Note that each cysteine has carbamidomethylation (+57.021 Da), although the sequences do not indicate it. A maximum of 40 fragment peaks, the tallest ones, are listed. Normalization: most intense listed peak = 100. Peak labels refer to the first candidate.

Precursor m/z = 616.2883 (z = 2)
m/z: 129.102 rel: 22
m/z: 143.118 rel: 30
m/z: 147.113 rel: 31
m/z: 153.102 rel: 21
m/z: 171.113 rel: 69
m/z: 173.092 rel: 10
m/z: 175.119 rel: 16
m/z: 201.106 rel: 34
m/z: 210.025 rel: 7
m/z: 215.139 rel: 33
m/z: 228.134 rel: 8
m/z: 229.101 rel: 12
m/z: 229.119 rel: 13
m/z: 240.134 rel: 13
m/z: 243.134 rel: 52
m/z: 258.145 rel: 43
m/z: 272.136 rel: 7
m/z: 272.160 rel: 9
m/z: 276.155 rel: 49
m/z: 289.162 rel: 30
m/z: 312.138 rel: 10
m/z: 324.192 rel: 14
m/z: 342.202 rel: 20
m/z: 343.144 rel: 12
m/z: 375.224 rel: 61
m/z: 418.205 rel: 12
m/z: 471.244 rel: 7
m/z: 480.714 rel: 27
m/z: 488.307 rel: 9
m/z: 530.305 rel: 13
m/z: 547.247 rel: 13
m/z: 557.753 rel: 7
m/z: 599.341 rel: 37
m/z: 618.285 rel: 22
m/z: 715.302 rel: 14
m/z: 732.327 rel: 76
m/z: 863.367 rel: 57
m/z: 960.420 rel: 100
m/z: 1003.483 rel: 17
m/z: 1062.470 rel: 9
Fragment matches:
y1+ +R: 175.119
y2+ +N: 289.162
y3+ +E: 418.205
y4+ +E: 547.247
y5+ +A: 618.285
y6+ +N: 732.327
y7+ +M: 863.367
y8+ +P: 960.420
y8++: 480.714
b2+ +VA: 171.113
b3+ +T: 272.160
y2-NH3+: 272.136
y6-NH3+: 715.302
y10-H2O++: 557.753
b2-H2O+: 153.102
a2+: 143.118
int. AT: 173.092
int. PM-CO: 201.106
int. PM: 229.101
int. PMN: 343.144
Possible sequences: {"VATPMNAEENR": "99%"}
Formula: C49H82N16O19S
Theoretical neutral mass: 1230.5663 Da
Share of listed intensity explained: 55%
Cleavages seen: 9 of 10
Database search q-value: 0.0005
Measured neutral mass: 1230.562 Da
Residues the ladder does not order: V1-A2

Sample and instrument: The digesting enzyme was trypsin. Spectra from Q Exactive.